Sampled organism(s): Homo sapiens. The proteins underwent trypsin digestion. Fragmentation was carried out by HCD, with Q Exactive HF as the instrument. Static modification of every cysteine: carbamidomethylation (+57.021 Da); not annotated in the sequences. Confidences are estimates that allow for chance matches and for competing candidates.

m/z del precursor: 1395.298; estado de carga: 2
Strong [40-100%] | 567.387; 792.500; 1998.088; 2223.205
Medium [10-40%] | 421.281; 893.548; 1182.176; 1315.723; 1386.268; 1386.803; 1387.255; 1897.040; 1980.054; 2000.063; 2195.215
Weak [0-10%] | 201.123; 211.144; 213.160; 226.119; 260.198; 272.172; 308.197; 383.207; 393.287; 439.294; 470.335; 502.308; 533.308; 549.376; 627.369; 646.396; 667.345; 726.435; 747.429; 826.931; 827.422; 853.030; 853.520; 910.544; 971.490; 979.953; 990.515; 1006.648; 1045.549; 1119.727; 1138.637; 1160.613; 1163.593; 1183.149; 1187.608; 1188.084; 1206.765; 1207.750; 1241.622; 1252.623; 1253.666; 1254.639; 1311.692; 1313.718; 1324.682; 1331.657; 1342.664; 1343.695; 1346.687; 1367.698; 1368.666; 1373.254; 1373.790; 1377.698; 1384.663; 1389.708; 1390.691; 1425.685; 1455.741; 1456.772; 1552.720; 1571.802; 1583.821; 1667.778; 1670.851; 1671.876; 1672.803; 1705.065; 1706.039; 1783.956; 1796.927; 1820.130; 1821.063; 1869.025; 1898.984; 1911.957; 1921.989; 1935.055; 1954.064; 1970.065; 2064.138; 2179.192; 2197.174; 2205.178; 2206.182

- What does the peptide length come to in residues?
  Residues: 25.

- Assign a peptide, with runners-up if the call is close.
  1. VLVDSLVEDDRTLQSLLTPQPPLLK (0.99)

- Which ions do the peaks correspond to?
  201.123 (internal-SL), 211.144 (internal-PL), 213.160 (b2), 226.119 (internal-PQ), 260.198 (y2), 308.197 (internal-PPL), 421.281 (internal-PPLL), 470.335 (y4), 533.308 (internal-PQPPL), 567.387 (y5), 627.369 (b6), 646.396 (internal-PQPPLL), 726.435 (b7), 792.500 (y7), 826.931 (b15-H2O²⁺), 827.422 (b15-NH3²⁺), 853.030 (y15²⁺), 893.548 (y8), 910.544 (y16²⁺), 1006.648 (y9), 1119.727 (y10), 1138.637 (y20²⁺), 1160.613 (b21²⁺), 1182.176 (y21²⁺), 1206.765 (y11), 1241.622 (b11), 1313.718 (b24-NH3²⁺), 1324.682 (b12-H2O), 1342.664 (b12), 1386.268 (parent-H2O²⁺), 1455.741 (b13), 1583.821 (b14), 1670.851 (b15), 1705.065 (y15), 1783.956 (b16), 1897.040 (b17), 1935.055 (y17), 1980.054 (b18-H2O), 1998.088 (b18), 2064.138 (y18), 2205.178 (b20-H2O), 2206.182 (b20-NH3), 2223.205 (b20)

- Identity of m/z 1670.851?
  The m/z 1670.851 peak is b15, meaning the first 15 residues (VLVDSLVEDDRTLQS), charge 1+.

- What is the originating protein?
  Nuclear pore complex protein Nup205 (NUP205, Q92621), residues 1524 to 1548.

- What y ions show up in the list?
  y2, y4, y5, y7, y8, y9, y10, y11, y15, y16, y17, y18, y20 and y21.

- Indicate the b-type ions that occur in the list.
  b2, b6, b7, b11, b12, b13, b14, b15, b16, b17, b18, b20 and b21.